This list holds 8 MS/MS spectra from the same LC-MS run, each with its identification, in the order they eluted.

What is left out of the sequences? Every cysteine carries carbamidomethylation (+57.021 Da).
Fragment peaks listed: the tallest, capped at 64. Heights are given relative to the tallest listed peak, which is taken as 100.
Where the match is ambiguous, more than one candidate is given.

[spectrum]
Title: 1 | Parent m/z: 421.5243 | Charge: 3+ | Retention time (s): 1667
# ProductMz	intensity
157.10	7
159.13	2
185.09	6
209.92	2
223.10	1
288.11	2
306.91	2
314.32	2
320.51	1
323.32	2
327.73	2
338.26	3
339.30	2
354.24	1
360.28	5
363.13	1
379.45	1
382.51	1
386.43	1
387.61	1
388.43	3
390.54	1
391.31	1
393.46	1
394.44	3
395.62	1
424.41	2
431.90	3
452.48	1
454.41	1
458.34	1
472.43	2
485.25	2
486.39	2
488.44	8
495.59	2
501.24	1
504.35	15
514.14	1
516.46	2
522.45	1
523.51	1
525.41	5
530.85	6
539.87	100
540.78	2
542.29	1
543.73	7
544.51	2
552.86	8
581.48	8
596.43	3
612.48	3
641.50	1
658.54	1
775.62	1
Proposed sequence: ALACSDEHFGR 99%
Elemental formula: C52H79N17O18S; Calculated mass: 1261.5510 Da; Bonds covered: 3 of 10; Residues the ladder does not order: C4-R11
Assignments: 185.09 [b2], 314.32 [y5-H2O²⁺], 360.28 [y9³⁺], 504.35 [y8²⁺], 530.85 [y9-H2O²⁺], 539.87 [y9²⁺], 596.43 [y10²⁺]

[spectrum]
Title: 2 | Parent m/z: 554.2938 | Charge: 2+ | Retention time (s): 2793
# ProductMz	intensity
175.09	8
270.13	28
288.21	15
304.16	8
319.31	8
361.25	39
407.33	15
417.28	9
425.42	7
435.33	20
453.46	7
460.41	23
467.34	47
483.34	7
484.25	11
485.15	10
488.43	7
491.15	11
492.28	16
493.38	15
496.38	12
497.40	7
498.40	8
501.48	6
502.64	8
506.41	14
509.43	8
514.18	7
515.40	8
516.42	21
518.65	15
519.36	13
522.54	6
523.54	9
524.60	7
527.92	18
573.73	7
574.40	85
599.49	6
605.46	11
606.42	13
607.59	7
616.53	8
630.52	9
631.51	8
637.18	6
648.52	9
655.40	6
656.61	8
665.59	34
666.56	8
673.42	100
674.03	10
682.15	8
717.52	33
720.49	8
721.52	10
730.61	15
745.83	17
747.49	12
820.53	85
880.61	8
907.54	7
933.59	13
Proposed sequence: SSLFVNVGER 99%
Elemental formula: C48H78N14O16; Calculated mass: 1106.5720 Da; Bonds covered: 7 of 9; Residues the ladder does not order: E9-R10
Assignments: 288.21 [b3], 304.16 [y2], 361.25 [y3], 407.33 [a4], 417.28 [b4-H2O], 435.33 [b4], 460.41 [y4], 467.34 [y8²⁺], 506.41 [a5], 516.42 [b5-H2O], 574.40 [y5], 648.52 [b6], 655.40 [y6-H2O], 673.42 [y6], 747.49 [b7], 820.53 [y7], 933.59 [y8 or b9]

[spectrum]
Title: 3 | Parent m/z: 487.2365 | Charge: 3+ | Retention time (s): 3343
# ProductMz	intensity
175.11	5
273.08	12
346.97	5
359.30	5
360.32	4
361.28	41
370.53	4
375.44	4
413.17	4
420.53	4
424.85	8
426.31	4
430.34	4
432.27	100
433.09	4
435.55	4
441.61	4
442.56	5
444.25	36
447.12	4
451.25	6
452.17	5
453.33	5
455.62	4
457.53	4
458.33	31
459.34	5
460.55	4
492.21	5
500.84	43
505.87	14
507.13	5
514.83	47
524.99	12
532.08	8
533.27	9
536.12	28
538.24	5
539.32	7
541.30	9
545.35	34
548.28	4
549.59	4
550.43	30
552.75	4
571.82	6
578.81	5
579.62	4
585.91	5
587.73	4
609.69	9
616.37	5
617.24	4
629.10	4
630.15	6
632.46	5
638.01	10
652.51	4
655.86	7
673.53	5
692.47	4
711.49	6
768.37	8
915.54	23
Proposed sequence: ERDFYGFLAADR 99%
Elemental formula: C66H94N18O20; Calculated mass: 1458.6892 Da; Bonds covered: 9 of 11; Residues the ladder does not order: R2-F4
Assignments: 175.11 [y1], 273.08 [y2-NH3 or y5²⁺], 361.28 [y3], 375.44 [y7²⁺], 432.27 [y4], 433.09 [y4 iso1], 444.25 [y11³⁺], 458.33 [b7²⁺], 505.87 [b8-H2O²⁺], 514.83 [b8²⁺], 541.30 [b9-H2O²⁺], 545.35 [y5], 548.28 [b4], 550.43 [b9²⁺], 585.91 [b10²⁺], 692.47 [y6], 711.49 [b5], 768.37 [b6], 915.54 [b7]

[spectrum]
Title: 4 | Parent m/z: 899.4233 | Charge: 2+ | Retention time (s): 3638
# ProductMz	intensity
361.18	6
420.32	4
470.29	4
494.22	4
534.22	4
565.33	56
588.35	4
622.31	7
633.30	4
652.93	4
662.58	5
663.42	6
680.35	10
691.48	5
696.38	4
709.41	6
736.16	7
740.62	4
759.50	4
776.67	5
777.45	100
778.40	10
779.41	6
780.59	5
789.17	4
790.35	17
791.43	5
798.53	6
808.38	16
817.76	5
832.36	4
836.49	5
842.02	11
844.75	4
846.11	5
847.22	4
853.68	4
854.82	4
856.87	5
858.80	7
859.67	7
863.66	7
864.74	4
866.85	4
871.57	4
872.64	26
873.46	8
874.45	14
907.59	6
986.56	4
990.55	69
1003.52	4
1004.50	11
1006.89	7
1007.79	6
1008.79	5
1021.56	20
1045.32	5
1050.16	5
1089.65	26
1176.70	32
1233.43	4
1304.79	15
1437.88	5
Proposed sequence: AMYQQSVVNPDGFWR 99%
Elemental formula: C81H116N22O23S; Calculated mass: 1796.8304 Da; Bonds covered: 10 of 14; Residues the ladder does not order: A1-M2, Y3-Q4, G12-F13, W14-R15
Assignments: 361.18 [y2], 494.22 [b4], 565.33 [y4], 622.31 [b5], 652.93 [y11²⁺], 663.42 [y5-NH3], 680.35 [y5], 691.48 [b6-H2O], 709.41 [b6], 759.50 [y6-H2O], 777.45 [y6], 778.40 [y6 iso1], 790.35 [b7-H2O], 798.53 [y13²⁺], 808.38 [b7], 874.45 [y7-NH3], 907.59 [b8], 990.55 [y8], 1003.52 [b9-H2O], 1004.50 [b9-NH3], 1021.56 [b9], 1089.65 [y9], 1176.70 [y10], 1304.79 [y11]

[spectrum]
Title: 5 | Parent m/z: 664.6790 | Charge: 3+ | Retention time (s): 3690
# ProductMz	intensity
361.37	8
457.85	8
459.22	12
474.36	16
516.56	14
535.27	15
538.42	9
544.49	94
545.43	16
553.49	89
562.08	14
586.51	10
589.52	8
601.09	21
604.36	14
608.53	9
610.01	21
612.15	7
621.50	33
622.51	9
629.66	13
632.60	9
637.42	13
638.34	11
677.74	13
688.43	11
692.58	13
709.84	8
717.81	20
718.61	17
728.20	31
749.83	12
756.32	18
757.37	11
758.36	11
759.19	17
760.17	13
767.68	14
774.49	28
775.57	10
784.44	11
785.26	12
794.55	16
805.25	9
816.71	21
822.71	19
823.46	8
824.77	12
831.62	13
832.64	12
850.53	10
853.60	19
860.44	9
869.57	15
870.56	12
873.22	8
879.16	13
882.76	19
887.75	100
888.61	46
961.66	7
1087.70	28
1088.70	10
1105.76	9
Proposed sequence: AQMGASEVLPTGGTAFISVR 90%
Elemental formula: C86H142N24O28S; Calculated mass: 1991.0146 Da; Bonds covered: 9 of 19; Residues the ladder does not order: A1-M3, G4-A5, S6-V8, P10-G12, G13-T14, S18-R20
Assignments: 361.37 [y3], 459.22 [b5], 474.36 [y4], 544.49 [y11-H2O²⁺], 553.49 [y11²⁺], 610.01 [y12²⁺], 621.50 [y5], 622.51 [y5 iso1], 692.58 [y6], 767.68 [y15²⁺], 774.49 [b8], 775.57 [b8 iso1], 816.71 [b17²⁺], 831.62 [y17²⁺], 850.53 [y8], 869.57 [b9-H2O], 887.75 [b9], 888.61 [b9 iso1], 1105.76 [y11]

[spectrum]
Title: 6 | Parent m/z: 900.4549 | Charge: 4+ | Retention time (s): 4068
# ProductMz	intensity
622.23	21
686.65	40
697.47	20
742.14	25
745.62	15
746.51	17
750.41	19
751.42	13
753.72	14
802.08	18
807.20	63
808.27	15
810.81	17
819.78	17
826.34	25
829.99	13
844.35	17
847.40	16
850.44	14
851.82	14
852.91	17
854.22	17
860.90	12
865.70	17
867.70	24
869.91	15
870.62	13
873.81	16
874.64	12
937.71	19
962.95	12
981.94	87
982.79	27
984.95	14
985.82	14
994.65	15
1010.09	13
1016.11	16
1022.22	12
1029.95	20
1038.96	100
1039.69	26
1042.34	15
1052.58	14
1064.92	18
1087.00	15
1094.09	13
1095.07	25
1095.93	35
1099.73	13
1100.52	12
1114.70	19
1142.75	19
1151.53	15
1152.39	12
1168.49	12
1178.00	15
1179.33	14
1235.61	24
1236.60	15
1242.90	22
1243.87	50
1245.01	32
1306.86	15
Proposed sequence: SSQSFVHSDGNTYLNWYLQKPGQSPQLLIYK 90%
Elemental formula: C165H244N42O49; Calculated mass: 3597.7892 Da; Bonds covered: 6 of 30; From protein: Ig-like domain-containing protein (A0ABK0LDV7); Position in protein: 25-55; Residues the ladder does not order: S1-Y13, W16-Y17, L18-Q19, P21-K31
Assignments: 686.65 [y12²⁺], 807.20 [y14²⁺], 981.94 [y16²⁺], 1038.96 [y17²⁺], 1095.07 [y18²⁺], 1114.70 [b19²⁺], 1243.87 [y11], 1245.01 [y11 iso1]

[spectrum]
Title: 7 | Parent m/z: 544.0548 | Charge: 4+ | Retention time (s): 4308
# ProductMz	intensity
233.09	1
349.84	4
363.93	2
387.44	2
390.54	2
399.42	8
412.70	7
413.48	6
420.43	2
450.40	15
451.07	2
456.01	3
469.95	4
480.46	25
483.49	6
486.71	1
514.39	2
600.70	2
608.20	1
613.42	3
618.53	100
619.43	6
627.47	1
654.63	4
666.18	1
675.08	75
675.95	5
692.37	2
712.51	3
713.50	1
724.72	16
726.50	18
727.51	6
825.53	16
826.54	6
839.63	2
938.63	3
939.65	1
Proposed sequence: VLREDIVIFEGELESLRR 90%
Elemental formula: C96H161N27O30; Calculated mass: 2172.1903 Da; Bonds covered: 5 of 17; Residues the ladder does not order: V1-L2, R3-D5, F9-R18
Assignments: 412.70 [y10³⁺], 450.40 [y11³⁺], 469.95 [b8²⁺], 480.46 [y8²⁺ or b4-H2O], 483.49 [y12³⁺], 613.42 [b5], 618.53 [y10²⁺], 654.63 [y16³⁺], 675.08 [y11²⁺], 724.72 [y12²⁺], 726.50 [b6], 727.51 [b6 iso1], 825.53 [b7], 826.54 [b7 iso1], 938.63 [b8], 939.65 [b8 iso1]

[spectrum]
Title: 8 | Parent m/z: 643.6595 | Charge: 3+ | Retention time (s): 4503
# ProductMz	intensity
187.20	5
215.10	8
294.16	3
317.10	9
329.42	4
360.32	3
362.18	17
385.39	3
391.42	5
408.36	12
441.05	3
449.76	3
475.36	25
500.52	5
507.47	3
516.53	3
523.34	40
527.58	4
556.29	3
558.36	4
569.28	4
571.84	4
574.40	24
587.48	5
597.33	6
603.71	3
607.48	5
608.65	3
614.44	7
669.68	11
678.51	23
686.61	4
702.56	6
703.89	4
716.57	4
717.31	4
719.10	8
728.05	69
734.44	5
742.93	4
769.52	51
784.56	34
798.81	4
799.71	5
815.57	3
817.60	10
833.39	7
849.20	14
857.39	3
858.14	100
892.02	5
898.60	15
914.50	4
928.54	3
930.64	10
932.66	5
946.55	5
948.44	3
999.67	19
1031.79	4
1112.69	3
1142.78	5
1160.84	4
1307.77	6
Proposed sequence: DVFIVGADITEFVDNFK 99%
Elemental formula: C90H133N19O28; Calculated mass: 1927.9567 Da; Bonds covered: 13 of 16; Residues the ladder does not order: D1-V2, G6-A7, N15-F16
Assignments: 187.20 [a2], 215.10 [b2], 362.18 [b3], 385.39 [y6²⁺], 391.42 [y3-NH3], 408.36 [y3], 475.36 [b4], 500.52 [y8²⁺], 507.47 [b10-H2O²⁺], 516.53 [b10²⁺], 523.34 [y4], 574.40 [b5], 669.68 [y12-H2O²⁺], 678.51 [y12²⁺], 702.56 [b7], 728.05 [y13²⁺], 769.52 [y6], 784.56 [y14²⁺], 817.60 [b8], 849.20 [y15-H2O²⁺], 858.14 [y15²⁺], 892.02 [b16²⁺], 898.60 [y7], 930.64 [b9], 999.67 [y8], 1031.79 [b10], 1112.69 [y9], 1160.84 [b11], 1307.77 [b12]

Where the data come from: Digestion of the proteins employed trypsin. Expect fragment mass errors of up to 0.5 m/z.